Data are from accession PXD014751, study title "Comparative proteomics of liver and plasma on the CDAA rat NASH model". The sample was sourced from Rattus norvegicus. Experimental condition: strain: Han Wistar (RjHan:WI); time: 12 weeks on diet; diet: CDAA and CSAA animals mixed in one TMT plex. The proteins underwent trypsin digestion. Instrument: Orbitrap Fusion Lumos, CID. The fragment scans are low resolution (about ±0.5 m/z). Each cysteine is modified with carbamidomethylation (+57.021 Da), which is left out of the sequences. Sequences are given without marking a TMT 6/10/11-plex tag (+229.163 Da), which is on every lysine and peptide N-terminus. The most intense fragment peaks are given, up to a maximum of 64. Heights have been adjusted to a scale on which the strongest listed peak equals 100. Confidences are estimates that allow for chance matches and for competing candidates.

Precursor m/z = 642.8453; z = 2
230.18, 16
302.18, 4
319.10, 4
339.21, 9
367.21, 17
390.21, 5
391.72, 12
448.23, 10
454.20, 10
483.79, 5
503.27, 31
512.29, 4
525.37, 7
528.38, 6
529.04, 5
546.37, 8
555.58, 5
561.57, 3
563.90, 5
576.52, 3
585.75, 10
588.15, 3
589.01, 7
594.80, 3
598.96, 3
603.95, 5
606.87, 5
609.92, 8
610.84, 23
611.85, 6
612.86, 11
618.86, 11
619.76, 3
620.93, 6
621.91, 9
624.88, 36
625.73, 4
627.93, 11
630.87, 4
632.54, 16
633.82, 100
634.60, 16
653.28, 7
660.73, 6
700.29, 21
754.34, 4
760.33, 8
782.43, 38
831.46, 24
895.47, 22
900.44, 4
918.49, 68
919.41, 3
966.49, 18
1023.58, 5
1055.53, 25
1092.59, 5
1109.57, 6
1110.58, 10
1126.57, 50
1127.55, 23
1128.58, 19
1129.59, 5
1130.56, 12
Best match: HSAQELAGSR 99%
Modifications: only the fixed ones | Calculated mass: 1283.6785 Da | Bonds covered: 9 of 9 | Species: Rattus norvegicus | Neutral mass: 1283.676 Da | Cleavage: one end was not made by the enzyme | Stretches of unproven order: none
Peak assignments: 633.82 is precursor-H2O^2+ | 918.49 is y9 | 782.43 is b5 | 503.27 is y5 | 831.46 is y8 | 895.47 is b6 | 966.49 is b7 | 367.21 is b1 | 391.72 is b5^2+ | 454.20 is b2 | 1110.58 is b9 | 448.23 is b6^2+ | 339.21 is a1 | 760.33 is y7 | 525.37 is b3 | 653.28 is b4 | 1092.59 is b9-H2O | 390.21 is y4 | 1023.58 is b8 | 900.44 is y9-H2O | 319.10 is y3 | 302.18 is y3-NH3 | 919.41 is y9 13C